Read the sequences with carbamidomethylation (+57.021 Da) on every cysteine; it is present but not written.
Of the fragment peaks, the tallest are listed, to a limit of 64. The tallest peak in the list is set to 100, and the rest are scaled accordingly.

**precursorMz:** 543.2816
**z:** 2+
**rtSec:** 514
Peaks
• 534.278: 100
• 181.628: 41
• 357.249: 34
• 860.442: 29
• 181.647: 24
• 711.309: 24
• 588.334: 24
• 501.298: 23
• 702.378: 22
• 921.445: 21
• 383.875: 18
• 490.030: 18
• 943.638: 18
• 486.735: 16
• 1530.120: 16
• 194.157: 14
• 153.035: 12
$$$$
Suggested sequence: QPASNSGSPIK
How sure: 0.99
Formula: C45H76N14O17; Theoretical neutral mass: 1084.5513 Da; Precursor mass error: -2.4 ppm; Explained intensity: 61%; Backbone bonds with an ion: 5 of 10; Organism: Saccharomyces cerevisiae; Measured neutral mass: 1084.549 Da; Order taken from the database: Q1-P2, A3-S4, G7-S8, P9-K11
What each peak is: y3 at 357.249; y5 at 501.298; precursor-H2O++ at 534.278; y6 at 588.334; y7 at 702.378; b8-H2O at 711.309; y9 at 860.442; b10-H2O at 921.445

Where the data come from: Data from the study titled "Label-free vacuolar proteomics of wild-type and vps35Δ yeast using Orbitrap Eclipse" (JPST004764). The sample comes from Saccharomyces cerevisiae. The study asks which proteins, especially retromer cargoes, accumulate in the vacuole when the retromer subunit Vps35 is missing. Vacuoles were isolated from wild-type and vps35 deletion budding yeast grown to stationary phase and compared by label-free proteomics. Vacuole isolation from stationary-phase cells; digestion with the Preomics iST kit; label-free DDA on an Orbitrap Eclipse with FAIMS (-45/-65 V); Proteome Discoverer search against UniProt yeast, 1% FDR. Conditions of this sample: strain: BY4741; material: isolated vacuoles; genotype: vps35 deletion; time: stationary phase. The proteins had been digested by trypsin. Instrument used: Orbitrap Eclipse. Fragmentation used: HCD.